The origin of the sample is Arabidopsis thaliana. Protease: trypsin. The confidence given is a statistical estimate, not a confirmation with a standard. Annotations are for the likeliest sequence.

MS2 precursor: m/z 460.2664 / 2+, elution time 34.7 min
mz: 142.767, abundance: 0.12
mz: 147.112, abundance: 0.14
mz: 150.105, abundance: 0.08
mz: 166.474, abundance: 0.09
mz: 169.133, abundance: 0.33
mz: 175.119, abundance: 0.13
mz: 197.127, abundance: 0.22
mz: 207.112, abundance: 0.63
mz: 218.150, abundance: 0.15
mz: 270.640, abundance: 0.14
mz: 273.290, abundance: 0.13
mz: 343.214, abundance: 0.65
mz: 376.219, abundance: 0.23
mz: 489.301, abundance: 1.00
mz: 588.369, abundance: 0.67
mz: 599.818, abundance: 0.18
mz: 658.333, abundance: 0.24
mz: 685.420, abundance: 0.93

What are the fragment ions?
147.112 [y(1) +K]; 218.150 [y(2) +A]; 376.219 [y(4) +SA]; 489.301 [y(5) +I]; 588.369 [y(6) +V]; 685.420 [y(7) +P]; 343.214 [y(7)++]; 207.112 [a(2)]; 169.133 [internal PV-CO]; 197.127 [internal PV]

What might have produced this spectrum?
YAPVISAAK (0.99)